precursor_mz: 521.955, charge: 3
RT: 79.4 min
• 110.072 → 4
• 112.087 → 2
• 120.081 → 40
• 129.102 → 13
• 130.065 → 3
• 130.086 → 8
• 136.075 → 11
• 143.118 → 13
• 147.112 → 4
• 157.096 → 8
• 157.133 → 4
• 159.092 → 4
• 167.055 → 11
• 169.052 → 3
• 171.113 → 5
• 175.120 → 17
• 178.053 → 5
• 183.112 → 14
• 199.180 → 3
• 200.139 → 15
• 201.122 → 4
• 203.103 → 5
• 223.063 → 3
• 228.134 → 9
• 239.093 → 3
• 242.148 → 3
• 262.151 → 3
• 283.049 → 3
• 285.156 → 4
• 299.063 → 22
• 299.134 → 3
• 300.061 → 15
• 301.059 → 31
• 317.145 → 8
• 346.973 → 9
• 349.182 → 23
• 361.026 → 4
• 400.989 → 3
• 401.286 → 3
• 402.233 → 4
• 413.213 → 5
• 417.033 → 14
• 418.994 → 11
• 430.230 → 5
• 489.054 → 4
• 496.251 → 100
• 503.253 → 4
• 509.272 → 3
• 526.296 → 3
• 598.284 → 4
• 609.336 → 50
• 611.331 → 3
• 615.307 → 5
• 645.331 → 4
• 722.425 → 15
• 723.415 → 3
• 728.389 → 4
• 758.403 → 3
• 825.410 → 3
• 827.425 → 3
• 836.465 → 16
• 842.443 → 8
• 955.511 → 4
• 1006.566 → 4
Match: TTNIQGINLLFSSR - very strong
PTMs: none; Formula: C68H114N20O22; Matched intensity: 60%; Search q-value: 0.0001; Residues the ladder does not order: none
Labelled peaks: {"y_1+ +R": 175.120, "y_2+ +S": 262.151, "y_3+ +S": 349.182, "y_4+ +F": 496.251, "y_5+ +L": 609.336, "y_6+ +L": 722.425, "y_7+ +N": 836.465, "y_9+ +GI": 1006.566, "b_2+ +TT": 203.103, "b_3+ +N": 317.145, "b_4+ +I": 430.230, "b_6+ +QG": 615.307, "b_7+ +I": 728.389, "b_8+ +N": 842.443, "b_9+ +L": 955.511, "b_3-H2O+": 299.134, "b_6-NH3+": 598.284, "b_8-NH3+": 825.410, "a_4+": 402.233, "internal GI-CO": 143.118, "internal GI": 171.113, "internal NI-CO": 200.139, "internal NI": 228.134, "internal IQ": 242.148, "internal GIN": 285.156, "internal NIQG": 413.213, "R-NH3 immonium": 112.087, "F immonium": 120.081}

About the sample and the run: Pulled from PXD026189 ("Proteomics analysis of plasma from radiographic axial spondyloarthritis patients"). In terms of species, the sample is from Homo sapiens. The sample: material: depleted plasma; treatment: adalimumab; clinical group: axial spondyloarthritis, responder. Proteolytic enzyme: trypsin. MS/MS acquired on Q Exactive HF.